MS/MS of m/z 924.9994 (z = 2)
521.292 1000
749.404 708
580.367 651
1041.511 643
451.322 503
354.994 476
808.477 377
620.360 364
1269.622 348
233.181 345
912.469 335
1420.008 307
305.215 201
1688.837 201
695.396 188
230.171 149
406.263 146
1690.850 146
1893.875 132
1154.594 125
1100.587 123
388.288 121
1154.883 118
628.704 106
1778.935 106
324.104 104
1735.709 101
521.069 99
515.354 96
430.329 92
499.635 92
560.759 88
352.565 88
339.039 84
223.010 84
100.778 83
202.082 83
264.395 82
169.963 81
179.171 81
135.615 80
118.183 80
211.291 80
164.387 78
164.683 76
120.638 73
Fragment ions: b2 521.292, b4 749.404, y2 580.367, b6 1041.511, y1 451.322, y4 808.477, b3 620.360, b8 1269.622, b5 912.469, tag ion 305.215, y3 695.396, b1 406.263, b7 1154.594, y6 1100.587
Peptide: (+304.21)-TDVEYELDEK(+304.21) - 0.99
Elemental formula: C69[13C]14H131N13[15N]4O29 | Monoisotopic mass: 1847.9650 Da | Bonds covered: 9 of 9 | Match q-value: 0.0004 | Order taken from the database: none

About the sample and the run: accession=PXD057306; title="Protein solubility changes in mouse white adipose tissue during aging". The sample was taken from Mus musculus. Recorded for this sample: run type: fraction series; material: white adipose tissue; fraction: basic pH reverse phase fraction 12. The digesting enzyme was trypsin. Fragmentation by HCD; spectra measured on Q Exactive HF.